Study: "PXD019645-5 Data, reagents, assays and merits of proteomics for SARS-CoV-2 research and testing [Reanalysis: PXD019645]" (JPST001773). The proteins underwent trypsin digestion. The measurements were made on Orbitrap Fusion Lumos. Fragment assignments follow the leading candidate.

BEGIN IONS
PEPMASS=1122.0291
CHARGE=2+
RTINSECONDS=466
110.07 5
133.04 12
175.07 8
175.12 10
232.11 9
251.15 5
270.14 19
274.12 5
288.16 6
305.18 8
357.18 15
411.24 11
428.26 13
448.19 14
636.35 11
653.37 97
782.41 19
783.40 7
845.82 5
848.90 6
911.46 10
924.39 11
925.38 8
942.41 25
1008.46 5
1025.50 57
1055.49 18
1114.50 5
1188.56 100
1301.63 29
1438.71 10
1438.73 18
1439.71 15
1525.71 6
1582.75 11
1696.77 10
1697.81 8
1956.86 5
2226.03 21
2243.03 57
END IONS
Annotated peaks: y1 175.12; y4 428.26; y6 653.37; y7 782.41; y8 911.46; y9 1025.50; y10 1188.56; y11 1301.63; y12 1438.71; y14 1582.75; y15^2+ 848.90; b2 175.07; b3 288.16; b4 448.19; b9 942.41; b10 1055.49; y4-NH3 411.24; y6-NH3 636.35; y9-NH3 1008.46; b3-H2O 270.14; b9-H2O 924.39; b9-NH3 925.38; parent 2243.03; HI internal 251.15; LC[+57.0215] internal 274.12; H immonium 110.07; C(cam) immonium 133.04; y12 isotope 1439.71
Top candidate: SSLC[+57.0215]VNGSHIYNEEPQGPVR
Probability correct: 99%
Next best: nothing close
Mods: carbamidomethylation on C4
Elemental formula: C94H147N29O33S
Error: -0.0 ppm
Precursor neutral mass: 2242.044 Da
Stretches of unproven order: G7-S8, P15-Q16, G17-V19